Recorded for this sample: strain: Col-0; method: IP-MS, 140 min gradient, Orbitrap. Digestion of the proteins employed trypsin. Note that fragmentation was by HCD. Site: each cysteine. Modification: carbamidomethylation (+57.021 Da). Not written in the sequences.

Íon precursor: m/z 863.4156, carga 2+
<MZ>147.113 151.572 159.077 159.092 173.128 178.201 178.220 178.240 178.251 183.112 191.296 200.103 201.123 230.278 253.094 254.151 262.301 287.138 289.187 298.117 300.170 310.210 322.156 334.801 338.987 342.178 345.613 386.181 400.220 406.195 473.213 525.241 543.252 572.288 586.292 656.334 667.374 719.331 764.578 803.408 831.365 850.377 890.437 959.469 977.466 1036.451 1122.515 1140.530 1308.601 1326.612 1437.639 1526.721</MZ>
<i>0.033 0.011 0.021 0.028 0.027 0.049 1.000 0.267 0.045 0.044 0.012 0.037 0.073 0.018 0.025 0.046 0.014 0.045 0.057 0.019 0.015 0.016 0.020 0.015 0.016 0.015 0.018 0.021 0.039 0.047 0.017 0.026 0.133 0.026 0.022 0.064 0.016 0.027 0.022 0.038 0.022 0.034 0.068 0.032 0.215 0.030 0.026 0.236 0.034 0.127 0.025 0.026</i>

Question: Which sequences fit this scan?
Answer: LSAQWYSSFLHDGSK (secure)

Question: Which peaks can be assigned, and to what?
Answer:
mz,ion
1140.530,y10
977.466,y9
543.252,y5
1326.612,y11
201.123,b2
890.437,y8
656.334,y6
406.195,y4
254.151,b3-H2O
183.112,b2-H2O
400.220,b4
803.408,y7
200.103,int. AQ
1308.601,y11-H2O
147.113,y1
959.469,y9-H2O
159.092,imm. W
719.331,y12-NH3++
173.128,a2
1122.515,y10-H2O
525.241,y5-H2O
253.094,int. HD
1437.639,y12-NH3
586.292,b5
386.181,int. AQW
159.077,int. SA
473.213,int. SAQW

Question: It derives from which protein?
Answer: Beta-glucosidase 20 (BGLU20, Q84WV2), residues 508 to 522; it is shared, with other genes numbering 3.

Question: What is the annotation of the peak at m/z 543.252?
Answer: At m/z 543.252 the ion is y5, which denotes the last 5 residues (HDGSK), charge 1+.